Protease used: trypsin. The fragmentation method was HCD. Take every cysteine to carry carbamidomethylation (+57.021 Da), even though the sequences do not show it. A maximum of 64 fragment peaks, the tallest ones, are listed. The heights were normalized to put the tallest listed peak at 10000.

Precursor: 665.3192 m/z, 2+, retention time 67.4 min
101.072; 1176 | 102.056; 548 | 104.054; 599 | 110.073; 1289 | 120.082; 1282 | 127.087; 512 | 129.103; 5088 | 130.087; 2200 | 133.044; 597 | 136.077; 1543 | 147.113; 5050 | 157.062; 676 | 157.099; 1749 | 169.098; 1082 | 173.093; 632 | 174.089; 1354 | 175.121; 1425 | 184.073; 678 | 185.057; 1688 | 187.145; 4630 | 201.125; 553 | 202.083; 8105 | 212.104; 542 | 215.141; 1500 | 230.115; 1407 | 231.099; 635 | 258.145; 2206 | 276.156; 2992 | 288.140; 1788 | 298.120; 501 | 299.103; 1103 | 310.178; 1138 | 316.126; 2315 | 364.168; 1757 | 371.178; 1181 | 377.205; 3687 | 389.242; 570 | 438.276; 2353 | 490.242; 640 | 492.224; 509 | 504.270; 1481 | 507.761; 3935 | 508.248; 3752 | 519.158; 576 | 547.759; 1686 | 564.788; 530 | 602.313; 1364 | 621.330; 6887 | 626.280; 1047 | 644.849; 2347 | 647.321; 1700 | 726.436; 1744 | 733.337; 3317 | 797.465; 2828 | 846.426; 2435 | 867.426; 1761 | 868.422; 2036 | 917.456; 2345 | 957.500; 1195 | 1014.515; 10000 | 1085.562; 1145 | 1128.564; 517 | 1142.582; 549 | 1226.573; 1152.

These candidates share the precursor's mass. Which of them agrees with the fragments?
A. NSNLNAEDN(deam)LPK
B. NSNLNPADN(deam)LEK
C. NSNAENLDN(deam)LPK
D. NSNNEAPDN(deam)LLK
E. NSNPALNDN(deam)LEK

Option E, NSNPALNDN(deam)LEK.

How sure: 95%
Runners-up: NSNPALN(deam)DNLEK (prob. 5%)
Assigned peaks (best match): 102.06 -> imm(E); 129.10 -> y1-H2O; 130.09 -> y1-NH3; 147.11 -> y1; 169.10 -> int PA; 174.09 -> a2; 184.07 -> b2-H2O; 185.06 -> b2-NH3; 202.08 -> b2; 212.10 -> int NP; 258.15 -> y2-H2O; 276.16 -> y2; 298.12 -> b3-H2O; 299.10 -> b3-NH3; 316.13 -> b3; 389.24 -> y3; 504.27 -> y4; 507.76 -> y9^2+; 564.79 -> y10^2+; 626.28 -> int PALNDN(deam); 733.34 -> y6; 846.43 -> y7; 917.46 -> y8; 1014.52 -> y9; 1128.56 -> y10